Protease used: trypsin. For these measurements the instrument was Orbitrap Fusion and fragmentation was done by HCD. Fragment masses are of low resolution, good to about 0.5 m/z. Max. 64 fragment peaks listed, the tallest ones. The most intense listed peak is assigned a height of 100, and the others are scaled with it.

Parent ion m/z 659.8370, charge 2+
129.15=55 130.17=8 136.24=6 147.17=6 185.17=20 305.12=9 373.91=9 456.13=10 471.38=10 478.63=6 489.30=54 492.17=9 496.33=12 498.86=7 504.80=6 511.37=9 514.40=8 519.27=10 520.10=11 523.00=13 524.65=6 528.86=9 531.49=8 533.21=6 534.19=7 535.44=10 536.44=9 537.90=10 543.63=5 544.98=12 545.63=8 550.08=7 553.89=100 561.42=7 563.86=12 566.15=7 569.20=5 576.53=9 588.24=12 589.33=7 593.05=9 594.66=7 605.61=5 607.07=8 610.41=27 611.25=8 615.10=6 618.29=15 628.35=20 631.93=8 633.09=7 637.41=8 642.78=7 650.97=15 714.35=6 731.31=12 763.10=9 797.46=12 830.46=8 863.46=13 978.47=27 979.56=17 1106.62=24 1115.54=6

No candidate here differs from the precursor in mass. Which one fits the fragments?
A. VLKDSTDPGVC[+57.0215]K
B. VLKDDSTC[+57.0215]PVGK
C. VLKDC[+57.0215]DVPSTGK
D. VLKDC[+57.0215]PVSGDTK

C, namely VLKDC[+57.0215]DVPSTGK. The b and y ion matches total 9 for A, 9 for B, 13 for C and 10 for D.

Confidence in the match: 99%
Matched peaks: 129.15 -> y1-H2O | 147.17 -> y1 | 185.17 -> a2 | 305.12 -> y3 | 456.13 -> b4 | 471.38 -> y5-H2O | 489.30 -> y5 | 544.98 -> y10-H2O++ | 553.89 -> y10++ | 588.24 -> y6 or a5 | 610.41 -> y11++ | 650.97 -> p-H2O++ | 714.35 -> b6-NH3 | 731.31 -> b6 | 830.46 -> b7 | 863.46 -> y8 | 978.47 -> y9 | 979.56 -> y9 13C | 1106.62 -> y10 | 1115.54 -> b10